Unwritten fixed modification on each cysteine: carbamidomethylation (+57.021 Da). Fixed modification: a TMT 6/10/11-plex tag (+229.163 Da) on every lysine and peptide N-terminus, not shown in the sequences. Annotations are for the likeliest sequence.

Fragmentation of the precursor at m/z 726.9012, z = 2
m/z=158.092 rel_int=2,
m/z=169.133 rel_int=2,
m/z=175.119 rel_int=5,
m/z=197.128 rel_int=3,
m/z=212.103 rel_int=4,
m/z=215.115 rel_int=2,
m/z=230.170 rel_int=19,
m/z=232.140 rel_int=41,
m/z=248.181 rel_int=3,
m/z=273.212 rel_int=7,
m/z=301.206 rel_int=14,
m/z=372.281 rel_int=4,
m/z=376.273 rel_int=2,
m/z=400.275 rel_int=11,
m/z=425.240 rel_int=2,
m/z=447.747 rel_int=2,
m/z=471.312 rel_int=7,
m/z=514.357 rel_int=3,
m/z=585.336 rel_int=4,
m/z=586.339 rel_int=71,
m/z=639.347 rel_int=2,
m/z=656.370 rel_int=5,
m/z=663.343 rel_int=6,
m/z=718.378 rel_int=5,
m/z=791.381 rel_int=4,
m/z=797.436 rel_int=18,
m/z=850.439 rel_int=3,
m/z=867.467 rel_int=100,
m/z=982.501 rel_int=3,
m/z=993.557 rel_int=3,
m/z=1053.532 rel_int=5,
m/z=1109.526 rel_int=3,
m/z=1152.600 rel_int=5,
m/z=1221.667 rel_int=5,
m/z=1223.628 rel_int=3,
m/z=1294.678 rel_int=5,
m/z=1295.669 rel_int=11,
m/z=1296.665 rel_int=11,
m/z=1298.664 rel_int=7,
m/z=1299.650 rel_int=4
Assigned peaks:
y1+	175.119
y2+	232.140
y6+	656.370
y8+	867.467
y9+	982.501
y10+	1053.532
y11+	1152.600
b1+	301.206
b2+	400.275
b3+	471.312
b4+	586.339
b6+	797.436
b8+	993.557
b10+	1221.667
y1-NH3+	158.092
y2-NH3+	215.115
y6-NH3+	639.347
y8-NH3+	850.439
a1+	273.212
a2+	372.281
internal-PV-CO	169.133
internal-PV	197.128
internal-PN	212.103
internal-PVID	425.240
intact tag	230.170
Possible sequences:
* AVADPNPVIDGR: 0.99
Formula: C60[13C]4H106N17[15N]O20
Bonds covered: 8 of 11
Neutral mass: 1451.788 Da

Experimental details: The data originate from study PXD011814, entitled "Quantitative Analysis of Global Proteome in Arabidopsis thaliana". This one is from Arabidopsis thaliana. Sample details: material: seedling. Peptides were produced with trypsin as the protease. Spectra from Q Exactive, fragmentation method HCD.